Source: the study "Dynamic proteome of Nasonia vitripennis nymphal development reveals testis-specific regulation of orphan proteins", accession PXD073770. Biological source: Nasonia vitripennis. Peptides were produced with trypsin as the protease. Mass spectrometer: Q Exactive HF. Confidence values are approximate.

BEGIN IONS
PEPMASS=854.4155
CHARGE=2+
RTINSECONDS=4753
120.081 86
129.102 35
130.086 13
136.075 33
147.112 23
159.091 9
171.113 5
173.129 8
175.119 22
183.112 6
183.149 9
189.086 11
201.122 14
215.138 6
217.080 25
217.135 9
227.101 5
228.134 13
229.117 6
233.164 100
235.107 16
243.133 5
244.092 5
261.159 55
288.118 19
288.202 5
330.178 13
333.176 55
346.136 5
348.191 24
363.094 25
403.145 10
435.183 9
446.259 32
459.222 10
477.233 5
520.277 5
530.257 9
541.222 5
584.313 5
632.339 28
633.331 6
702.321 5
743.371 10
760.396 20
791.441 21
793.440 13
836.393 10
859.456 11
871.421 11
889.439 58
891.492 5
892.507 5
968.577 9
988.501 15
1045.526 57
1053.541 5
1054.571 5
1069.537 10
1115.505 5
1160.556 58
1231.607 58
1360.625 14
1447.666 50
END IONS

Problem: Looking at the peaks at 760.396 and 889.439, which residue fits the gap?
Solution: A difference of 129.043 is observed; it matches glutamate (E), residue mass 129.043.

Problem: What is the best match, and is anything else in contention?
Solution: {"LFSEADGVEQWIGEK": 0.99}

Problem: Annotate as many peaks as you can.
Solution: 120.081 is Imm-F | 129.102 is y1-H2O | 130.086 is y1-NH3 | 147.112 is y1 | 159.091 is Imm-W | 171.113 is int(IG) | 189.086 is int(SE-CO) | 201.122 is int(VE-CO) | 217.080 is int(SE) | 229.117 is int(VE) | 233.164 is a2 | 235.107 is int(FS) | 244.092 is int(ADG) | 261.159 is b2 | 288.118 is int(SEA) | 330.178 is b3-H2O | 333.176 is y3 | 348.191 is b3 | 403.145 is int(SEAD) | 435.183 is int(FSEA) | 446.259 is y4 | 459.222 is b4-H2O | 477.233 is b4 | 530.257 is b5-H2O | 632.339 is y5 | 743.371 is y6-NH3 | 760.396 is y6 | 871.421 is y7-H2O | 889.439 is y7 | 988.501 is y8 | 1045.526 is y9 | 1160.556 is y10 | 1360.625 is y12 | 1447.666 is y13

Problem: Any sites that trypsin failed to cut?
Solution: There are none.

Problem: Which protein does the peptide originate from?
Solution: Spectrin beta chain (A0A7M7QIP2), residues 850 to 864; it is shared, with other genes numbering 8.